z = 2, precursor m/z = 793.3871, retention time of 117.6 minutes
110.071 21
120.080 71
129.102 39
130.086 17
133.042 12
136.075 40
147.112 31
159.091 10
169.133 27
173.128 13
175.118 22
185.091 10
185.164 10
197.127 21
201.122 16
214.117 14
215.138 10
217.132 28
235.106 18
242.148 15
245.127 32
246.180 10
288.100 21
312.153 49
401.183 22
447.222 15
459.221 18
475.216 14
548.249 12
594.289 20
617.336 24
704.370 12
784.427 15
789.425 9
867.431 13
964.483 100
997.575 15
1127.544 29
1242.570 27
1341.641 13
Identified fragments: 175.118: y1 +R | 617.336: y5 | 704.370: y6 +S | 867.431: y7 +Y | 964.483: y8 +P | 1127.544: y9 +Y | 1242.570: y10 +D | 1341.641: y11 +V | 245.127: b2 +FP | 459.221: b4 +VD | 217.132: a2 | 169.133: internal PV-CO | 185.091: internal SP | 197.127: internal PV | 312.153: internal PVD | 475.216: internal PVDY | 120.080: F immonium | 136.075: Y immonium
Match: FPVDYPYSPPTFR, secure, 99%
Modified residues: none; Calculated mass: 1584.7613 Da; Mass error: -1.0 ppm; Share of listed intensity explained: 60%; Backbone bonds with an ion: 8 of 12; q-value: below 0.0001; From protein: E2 ubiquitin-conjugating enzyme (ube2r2, A0A671U219); Residues: 69-81

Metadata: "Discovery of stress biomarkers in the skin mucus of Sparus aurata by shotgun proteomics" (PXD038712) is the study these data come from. Origin (species): Sparus aurata. The sample: material: skin mucus; treatment: hypoxia. The protease used was trypsin. MS used: Q Exactive.